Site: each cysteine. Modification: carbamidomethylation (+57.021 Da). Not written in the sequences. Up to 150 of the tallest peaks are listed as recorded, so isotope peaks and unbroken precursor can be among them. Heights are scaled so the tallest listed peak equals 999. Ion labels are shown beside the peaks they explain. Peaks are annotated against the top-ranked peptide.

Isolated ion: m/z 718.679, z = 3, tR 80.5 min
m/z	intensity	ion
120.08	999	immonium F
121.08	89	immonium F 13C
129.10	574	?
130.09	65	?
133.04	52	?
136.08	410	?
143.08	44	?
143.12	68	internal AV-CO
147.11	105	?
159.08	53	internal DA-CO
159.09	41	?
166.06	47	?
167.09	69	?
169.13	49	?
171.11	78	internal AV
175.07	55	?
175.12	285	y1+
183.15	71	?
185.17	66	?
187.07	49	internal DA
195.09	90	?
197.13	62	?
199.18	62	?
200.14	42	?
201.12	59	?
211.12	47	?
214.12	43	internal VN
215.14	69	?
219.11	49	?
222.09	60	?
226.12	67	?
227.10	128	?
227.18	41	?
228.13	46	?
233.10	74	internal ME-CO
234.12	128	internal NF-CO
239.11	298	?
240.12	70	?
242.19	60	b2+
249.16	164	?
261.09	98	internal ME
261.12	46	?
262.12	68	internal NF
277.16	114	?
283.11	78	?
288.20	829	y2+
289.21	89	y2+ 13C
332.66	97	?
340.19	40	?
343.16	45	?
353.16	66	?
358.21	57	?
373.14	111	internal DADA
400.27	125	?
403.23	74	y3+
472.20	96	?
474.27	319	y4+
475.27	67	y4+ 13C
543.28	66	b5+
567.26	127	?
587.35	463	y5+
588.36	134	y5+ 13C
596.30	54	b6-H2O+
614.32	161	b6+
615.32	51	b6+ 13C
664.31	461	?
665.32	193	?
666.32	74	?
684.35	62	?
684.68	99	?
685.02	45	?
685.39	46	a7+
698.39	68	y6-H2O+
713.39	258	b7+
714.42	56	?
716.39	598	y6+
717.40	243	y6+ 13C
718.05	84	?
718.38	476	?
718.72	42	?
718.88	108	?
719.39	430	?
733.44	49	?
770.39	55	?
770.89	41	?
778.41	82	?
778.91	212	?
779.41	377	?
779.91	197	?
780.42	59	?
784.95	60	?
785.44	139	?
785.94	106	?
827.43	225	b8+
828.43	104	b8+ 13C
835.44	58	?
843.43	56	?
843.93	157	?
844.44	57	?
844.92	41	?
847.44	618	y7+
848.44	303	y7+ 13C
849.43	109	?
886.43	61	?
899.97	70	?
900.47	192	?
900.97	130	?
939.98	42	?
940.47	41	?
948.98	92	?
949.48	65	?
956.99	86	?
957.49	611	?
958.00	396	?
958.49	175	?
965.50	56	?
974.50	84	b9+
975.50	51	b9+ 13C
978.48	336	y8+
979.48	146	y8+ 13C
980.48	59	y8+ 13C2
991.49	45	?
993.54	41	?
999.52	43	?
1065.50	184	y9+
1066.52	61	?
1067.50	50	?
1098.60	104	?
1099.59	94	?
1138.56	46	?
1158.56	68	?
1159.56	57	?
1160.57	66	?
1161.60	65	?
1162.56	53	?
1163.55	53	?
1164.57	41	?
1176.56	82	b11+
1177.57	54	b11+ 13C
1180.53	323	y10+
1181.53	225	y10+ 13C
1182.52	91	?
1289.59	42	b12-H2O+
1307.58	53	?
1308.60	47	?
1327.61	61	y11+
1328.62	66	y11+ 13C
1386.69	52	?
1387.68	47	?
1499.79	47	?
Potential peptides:
- LKDADAVNFN(deam)SMMEIADLR, probability 99%
Modifications: deamidation on N10
Molecular formula: C91H148N24O32S2
Calculated monoisotopic mass: 2153.0133 Da
Intensity explained: 44%
Cleavages seen: 15 of 18
Protein: B30.2/SPRY domain-containing protein (si:ch211-14a17.10, A0A8P4GA14)
Species: Dicentrarchus labrax
Precursor neutral mass: 2153.015 Da

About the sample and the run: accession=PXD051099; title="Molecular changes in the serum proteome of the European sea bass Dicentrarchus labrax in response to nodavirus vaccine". Material from Dicentrarchus labrax was analysed. The sample: material: blood serum. Proteins were digested with trypsin. Acquired on Orbitrap Exploris 480.